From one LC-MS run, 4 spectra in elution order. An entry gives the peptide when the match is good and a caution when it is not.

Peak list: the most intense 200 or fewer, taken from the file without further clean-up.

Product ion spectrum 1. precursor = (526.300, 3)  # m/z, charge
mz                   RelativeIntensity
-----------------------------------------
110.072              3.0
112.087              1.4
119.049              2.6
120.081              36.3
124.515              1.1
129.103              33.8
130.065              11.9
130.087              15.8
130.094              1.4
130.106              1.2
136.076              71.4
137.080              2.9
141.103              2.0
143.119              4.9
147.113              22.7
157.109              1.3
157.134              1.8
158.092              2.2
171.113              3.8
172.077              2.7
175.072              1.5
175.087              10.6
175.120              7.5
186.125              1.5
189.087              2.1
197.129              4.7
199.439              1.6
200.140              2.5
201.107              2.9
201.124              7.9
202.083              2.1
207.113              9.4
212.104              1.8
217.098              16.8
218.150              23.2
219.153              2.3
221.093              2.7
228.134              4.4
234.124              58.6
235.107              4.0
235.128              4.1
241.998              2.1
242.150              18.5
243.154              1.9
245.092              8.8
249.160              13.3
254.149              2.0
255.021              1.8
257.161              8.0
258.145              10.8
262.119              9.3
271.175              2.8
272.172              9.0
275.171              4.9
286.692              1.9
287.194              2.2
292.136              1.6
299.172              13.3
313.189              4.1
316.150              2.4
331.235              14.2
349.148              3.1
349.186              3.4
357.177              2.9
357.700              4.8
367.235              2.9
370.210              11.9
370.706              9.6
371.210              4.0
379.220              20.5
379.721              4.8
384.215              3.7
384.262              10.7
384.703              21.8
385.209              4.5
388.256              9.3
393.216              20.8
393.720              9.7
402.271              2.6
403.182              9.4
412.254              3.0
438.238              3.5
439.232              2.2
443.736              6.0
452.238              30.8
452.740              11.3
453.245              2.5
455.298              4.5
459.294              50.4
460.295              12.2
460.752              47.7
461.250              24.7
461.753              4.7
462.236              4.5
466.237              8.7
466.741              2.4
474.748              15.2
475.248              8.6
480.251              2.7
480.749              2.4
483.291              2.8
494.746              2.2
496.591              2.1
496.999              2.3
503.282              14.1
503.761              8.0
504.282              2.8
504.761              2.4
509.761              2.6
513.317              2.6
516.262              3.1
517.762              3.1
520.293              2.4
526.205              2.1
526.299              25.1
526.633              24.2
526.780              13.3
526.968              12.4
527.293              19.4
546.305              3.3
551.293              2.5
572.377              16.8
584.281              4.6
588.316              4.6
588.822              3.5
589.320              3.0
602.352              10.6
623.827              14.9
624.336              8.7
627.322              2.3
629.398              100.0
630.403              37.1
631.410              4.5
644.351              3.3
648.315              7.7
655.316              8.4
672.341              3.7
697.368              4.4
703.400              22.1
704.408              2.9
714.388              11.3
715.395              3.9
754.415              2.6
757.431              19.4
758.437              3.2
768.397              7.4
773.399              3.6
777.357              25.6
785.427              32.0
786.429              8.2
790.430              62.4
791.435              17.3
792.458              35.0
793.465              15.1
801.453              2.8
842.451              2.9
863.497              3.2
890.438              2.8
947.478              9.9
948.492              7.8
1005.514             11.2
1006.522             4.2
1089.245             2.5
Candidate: LKRN[Deamidated]SNAYGIGALAK - 0.98
Monoisotopic mass: 1575.8733 Da
Intensity explained: 53%
Organism: Homo sapiens
Annotated peaks: 112.087 (immonium R-17), 129.103 (y_1-18), 130.087 (y_1-17), 136.076 (immonium Y), 137.080 (immonium Y isotope), 143.119 (int GI-28), 147.113 (y_1), 171.113 (int GI), 200.140 (y_2-18), 201.124 (y_2-17), 202.083 (int SN), 207.113 (int AY-28), 218.150 (y_2), 219.153 (y_2 isotope), 221.093 (int YG), 228.134 (int GIG), 235.107 (int AY), 242.150 (int IGA), 243.154 (int IGA isotope), 257.161 (b_4^2), 286.692 (y_6^2), 299.172 (int GIGA), 313.189 (int GALA), 331.235 (y_3), 349.148 (int NAY), 349.186 (b_6-17^2), 357.700 (b_6^2), 384.215 (b_7-18^2), 384.262 (y_4-18), 384.703 (b_7-17^2), 385.209 (b_7-17^2 isotope), 393.216 (b_7^2), 393.720 (b_7^2 isotope), 402.271 (y_4), 459.294 (y_5), 460.295 (y_5 isotope), 466.237 (b_8-17^2), 466.741 (b_8-17^2 isotope), 474.748 (b_8^2), 475.248 (b_8^2 isotope), 494.746 (b_9-17^2), 513.317 (b_4), 520.293 (precursor-18^3), 526.299 (precursor^3), 526.633 (precursor^3 isotope), 526.968 (precursor^3 2nd isotope), 551.293 (b_10-17^2), 572.377 (y_6), 588.316 (b_11^2), 588.822 (b_11^2 isotope), 589.320 (b_11^2 2nd isotope), 623.827 (b_12^2), 629.398 (y_7), 630.403 (y_7 isotope), 631.410 (y_7 2nd isotope), 697.368 (b_6-17), 714.388 (b_6), 715.395 (b_6 isotope), 757.431 (a_7), 758.437 (a_7 isotope), 768.397 (b_7-17), 785.427 (b_7), 786.429 (b_7 isotope), 792.458 (y_8), 793.465 (y_8 isotope), 863.497 (y_9), 1005.514 (b_9), 1006.522 (b_9 isotope)

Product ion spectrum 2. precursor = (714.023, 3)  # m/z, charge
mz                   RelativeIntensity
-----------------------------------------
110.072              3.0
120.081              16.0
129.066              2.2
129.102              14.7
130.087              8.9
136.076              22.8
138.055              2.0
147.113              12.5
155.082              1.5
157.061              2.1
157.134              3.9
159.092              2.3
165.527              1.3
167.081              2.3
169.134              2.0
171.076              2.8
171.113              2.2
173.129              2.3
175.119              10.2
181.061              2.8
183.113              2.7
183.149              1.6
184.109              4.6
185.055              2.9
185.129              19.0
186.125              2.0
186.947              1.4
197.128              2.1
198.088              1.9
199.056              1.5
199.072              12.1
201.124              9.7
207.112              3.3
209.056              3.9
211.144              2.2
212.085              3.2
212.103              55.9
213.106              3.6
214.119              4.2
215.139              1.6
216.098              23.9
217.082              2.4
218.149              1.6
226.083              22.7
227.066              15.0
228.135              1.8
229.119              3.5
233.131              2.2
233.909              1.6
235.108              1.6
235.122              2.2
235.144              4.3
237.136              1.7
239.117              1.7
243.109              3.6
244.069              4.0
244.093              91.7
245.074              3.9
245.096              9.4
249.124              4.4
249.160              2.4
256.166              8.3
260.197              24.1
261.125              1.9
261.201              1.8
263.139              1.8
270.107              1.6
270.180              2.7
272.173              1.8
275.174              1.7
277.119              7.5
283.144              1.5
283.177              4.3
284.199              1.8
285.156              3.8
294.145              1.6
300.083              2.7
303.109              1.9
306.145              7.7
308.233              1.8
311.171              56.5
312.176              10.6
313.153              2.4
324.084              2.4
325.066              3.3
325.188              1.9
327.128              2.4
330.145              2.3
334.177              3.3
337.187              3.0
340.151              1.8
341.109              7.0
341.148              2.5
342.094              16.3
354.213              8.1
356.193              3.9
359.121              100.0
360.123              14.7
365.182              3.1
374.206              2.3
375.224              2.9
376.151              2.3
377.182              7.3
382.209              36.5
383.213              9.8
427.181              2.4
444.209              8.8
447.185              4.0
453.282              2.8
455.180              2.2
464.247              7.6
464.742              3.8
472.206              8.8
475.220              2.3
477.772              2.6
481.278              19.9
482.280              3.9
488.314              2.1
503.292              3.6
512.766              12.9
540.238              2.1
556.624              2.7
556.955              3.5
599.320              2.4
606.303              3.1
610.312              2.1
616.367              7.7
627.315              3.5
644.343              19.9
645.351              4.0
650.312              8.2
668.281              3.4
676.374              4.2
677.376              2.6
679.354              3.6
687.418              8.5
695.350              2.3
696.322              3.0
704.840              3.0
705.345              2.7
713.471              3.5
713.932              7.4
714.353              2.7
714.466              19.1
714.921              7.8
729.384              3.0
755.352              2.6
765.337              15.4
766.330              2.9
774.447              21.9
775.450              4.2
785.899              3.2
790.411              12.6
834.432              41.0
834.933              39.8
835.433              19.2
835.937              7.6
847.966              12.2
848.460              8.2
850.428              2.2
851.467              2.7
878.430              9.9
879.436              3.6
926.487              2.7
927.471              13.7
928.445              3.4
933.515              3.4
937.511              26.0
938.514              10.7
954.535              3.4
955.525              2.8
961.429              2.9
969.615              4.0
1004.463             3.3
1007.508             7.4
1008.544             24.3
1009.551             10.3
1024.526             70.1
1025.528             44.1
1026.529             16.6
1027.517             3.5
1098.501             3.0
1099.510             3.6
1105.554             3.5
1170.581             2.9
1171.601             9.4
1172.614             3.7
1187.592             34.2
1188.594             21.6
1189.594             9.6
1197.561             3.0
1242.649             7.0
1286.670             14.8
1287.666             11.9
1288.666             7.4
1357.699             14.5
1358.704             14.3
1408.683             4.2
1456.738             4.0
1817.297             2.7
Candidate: NEDIPNVAVYPHNGMIDLK picked at isotope +1 - 0.90
Monoisotopic mass: 2138.0466 Da
Intensity explained: 67%
Organism: Homo sapiens
Annotated peaks: 110.072 (immonium H), 129.102 (y_1-18), 130.087 (y_1-17), 136.076 (immonium Y), 147.113 (y_1), 171.113 (int VA), 183.149 (int IP-28), 184.109 (int PN-28), 186.125 (int NV-28), 201.124 (int DI-28), 211.144 (int IP), 212.103 (int PN), 213.106 (int PN isotope), 214.119 (int NV), 216.098 (a_2), 226.083 (b_2-18), 227.066 (b_2-17), 229.119 (int DI), 235.144 (int VY-28), 244.093 (b_2), 245.096 (b_2 isotope), 260.197 (y_2), 261.125 (int YP), 261.201 (y_2 isotope), 263.139 (int VY), 270.180 (int VAV), 285.156 (int NVA), 311.171 (int PNV), 312.176 (int PNV isotope), 325.188 (int IPN), 334.177 (int AVY), 341.109 (b_3-18), 342.094 (b_3-17), 359.121 (b_3), 360.123 (b_3 isotope), 375.224 (y_3), 382.209 (int PNVA), 383.213 (int PNVA isotope), 444.209 (a_4), 455.180 (b_4-17), 464.247 (y_8^2), 472.206 (b_4), 481.278 (int PNVAV), 482.280 (int PNVAV isotope), 488.314 (y_4), 512.766 (y_9^2), 644.343 (int PNVAVY), 645.351 (int PNVAVY isotope), 650.312 (int PHNGMI), 676.374 (y_6), 677.376 (y_6 isotope), 679.354 (y_12^2), 765.337 (b_7-17), 785.899 (y_14^2), 790.411 (y_7), 834.432 (y_15^2), 834.933 (y_15^2 isotope), 835.433 (y_15^2 2nd isotope), 835.937 (y_15^2 3rd isotope), 927.471 (y_8), 1007.508 (y_9-17), 1024.526 (y_9), 1025.528 (y_9 isotope), 1026.529 (y_9 2nd isotope), 1098.501 (b_10-17), 1099.510 (b_10-17 isotope), 1187.592 (y_10), 1188.594 (y_10 isotope), 1189.594 (y_10 2nd isotope), 1286.670 (y_11), 1287.666 (y_11 isotope), 1288.666 (y_11 2nd isotope), 1357.699 (y_12), 1358.704 (y_12 isotope)

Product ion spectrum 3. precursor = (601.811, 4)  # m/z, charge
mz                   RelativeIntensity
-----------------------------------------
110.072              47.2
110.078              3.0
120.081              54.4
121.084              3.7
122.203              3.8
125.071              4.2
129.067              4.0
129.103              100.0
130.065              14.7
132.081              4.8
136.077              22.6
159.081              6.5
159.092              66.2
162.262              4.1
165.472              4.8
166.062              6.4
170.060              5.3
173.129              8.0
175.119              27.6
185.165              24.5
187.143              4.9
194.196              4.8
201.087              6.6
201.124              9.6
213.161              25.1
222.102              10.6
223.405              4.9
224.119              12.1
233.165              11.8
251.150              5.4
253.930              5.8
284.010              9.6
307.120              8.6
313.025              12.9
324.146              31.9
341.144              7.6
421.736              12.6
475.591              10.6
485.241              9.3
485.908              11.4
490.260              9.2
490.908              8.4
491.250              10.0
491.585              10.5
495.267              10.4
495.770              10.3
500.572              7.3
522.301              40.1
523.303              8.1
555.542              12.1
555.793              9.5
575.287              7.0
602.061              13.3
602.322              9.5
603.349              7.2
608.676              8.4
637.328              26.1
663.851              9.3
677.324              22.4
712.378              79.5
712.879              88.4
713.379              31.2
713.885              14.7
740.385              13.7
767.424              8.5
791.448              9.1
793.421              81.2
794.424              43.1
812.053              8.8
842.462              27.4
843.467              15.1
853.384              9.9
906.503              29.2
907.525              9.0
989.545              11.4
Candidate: WHEETGLKPPWHLGVDSLFR - 0.90
Monoisotopic mass: 2403.2124 Da
Intensity explained: 54%
Organism: Homo sapiens
Annotated peaks: 110.072 (immonium H), 120.081 (immonium F), 121.084 (immonium F isotope), 159.092 (immonium W), 173.129 (int SL-28), 175.119 (y_1), 201.124 (int SL), 251.150 (int HL), 324.146 (b_2), 522.301 (y_4), 523.303 (y_4 isotope), 637.328 (y_5), 663.851 (y_11^2), 712.378 (y_12^2), 712.879 (y_12^2 isotope), 713.379 (y_12^2 2nd isotope), 713.885 (y_12^2 3rd isotope), 767.424 (y_13-18^2), 793.421 (y_7), 794.424 (y_7 isotope), 853.384 (b_7), 906.503 (y_8)

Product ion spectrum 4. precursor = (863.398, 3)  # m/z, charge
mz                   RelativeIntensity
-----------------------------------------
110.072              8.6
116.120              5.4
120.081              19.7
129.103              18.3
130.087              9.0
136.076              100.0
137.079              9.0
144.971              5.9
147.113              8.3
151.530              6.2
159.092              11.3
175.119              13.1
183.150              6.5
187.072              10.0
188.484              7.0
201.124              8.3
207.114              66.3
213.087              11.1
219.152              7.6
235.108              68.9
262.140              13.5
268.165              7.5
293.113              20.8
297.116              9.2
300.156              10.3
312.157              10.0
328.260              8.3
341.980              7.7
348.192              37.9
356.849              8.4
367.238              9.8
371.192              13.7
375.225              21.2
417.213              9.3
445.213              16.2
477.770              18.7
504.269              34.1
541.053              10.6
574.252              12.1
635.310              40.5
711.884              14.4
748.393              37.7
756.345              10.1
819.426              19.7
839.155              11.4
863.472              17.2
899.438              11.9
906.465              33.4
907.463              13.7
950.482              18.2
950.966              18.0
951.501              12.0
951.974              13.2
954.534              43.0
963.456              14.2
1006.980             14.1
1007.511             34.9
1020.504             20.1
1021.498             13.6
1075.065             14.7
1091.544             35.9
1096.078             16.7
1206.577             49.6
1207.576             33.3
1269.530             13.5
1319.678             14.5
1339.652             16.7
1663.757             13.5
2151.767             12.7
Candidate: SFLADAGYGEQ[Deamidated]ELDANSALMELDK - 0.70; else SFLADAGYGEQELDANSALMELDK picked at isotope +1 - 0.25
Deamidation and a 13C precursor both add about 1 Da.
Organism: Homo sapiens
Annotated peaks for the leading candidate: 120.081 (immonium F), 129.103 (y_1-18), 130.087 (y_1-17), 136.076 (immonium Y), 137.079 (immonium Y isotope), 147.113 (y_1), 187.072 (int AD), 207.114 (a_2), 235.108 (b_2), 262.140 (y_2), 300.156 (int LAD), 348.192 (b_3), 371.192 (int LADA), 375.225 (y_3), 445.213 (int ALME), 504.269 (y_4), 635.310 (y_5), 748.393 (y_6), 819.426 (y_7), 906.465 (y_8), 907.463 (y_8 isotope), 1020.504 (y_9), 1091.544 (y_10), 1206.577 (y_11), 1207.576 (y_11 isotope), 1269.530 (b_12)

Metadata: The material is from Homo sapiens. Proteins were subjected to digestion with trypsin. Fragmentation by HCD.